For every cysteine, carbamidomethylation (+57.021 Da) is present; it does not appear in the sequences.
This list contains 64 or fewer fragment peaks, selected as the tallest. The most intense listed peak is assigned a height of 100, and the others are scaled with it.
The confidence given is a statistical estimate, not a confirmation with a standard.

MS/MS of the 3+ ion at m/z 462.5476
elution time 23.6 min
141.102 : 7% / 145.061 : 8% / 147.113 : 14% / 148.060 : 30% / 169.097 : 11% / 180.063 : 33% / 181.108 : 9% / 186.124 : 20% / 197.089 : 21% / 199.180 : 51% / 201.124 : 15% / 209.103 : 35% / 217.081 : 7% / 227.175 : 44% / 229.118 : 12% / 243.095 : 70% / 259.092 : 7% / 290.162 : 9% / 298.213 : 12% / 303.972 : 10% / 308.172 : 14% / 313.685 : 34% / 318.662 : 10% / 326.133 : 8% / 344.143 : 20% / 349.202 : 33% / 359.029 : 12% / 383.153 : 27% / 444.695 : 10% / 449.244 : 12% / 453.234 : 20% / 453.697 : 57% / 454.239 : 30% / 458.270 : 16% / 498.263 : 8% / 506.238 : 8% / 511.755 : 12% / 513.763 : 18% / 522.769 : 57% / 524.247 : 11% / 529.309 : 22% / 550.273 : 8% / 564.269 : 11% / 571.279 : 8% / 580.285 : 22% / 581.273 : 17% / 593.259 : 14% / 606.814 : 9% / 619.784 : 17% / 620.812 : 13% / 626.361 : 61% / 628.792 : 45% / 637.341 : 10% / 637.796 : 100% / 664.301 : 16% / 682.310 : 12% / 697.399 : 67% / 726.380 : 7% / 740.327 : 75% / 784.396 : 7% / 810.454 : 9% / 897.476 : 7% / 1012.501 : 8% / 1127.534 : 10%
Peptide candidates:
* EESGENVAM(ox)IYK [80%]
* something unlisted [20%]
Neutral mass: 1384.621 Da
Ions assigned:
* 147.11 = y1
* 259.09 = b2
* 511.76 = y9-H2O^2
* 564.27 = y10^2
* 619.78 = y11-H2O^2
* 628.79 = y11^2
* 1127.53 = y10

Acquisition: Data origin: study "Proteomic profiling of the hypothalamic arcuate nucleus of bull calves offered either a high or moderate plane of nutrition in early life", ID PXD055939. Organism(s): Bos taurus. Sample details: material: hypothalamic arcuate nucleus. Proteolysis was carried out with trypsin. The spectra come from Q Exactive HF, and fragmentation was by HCD.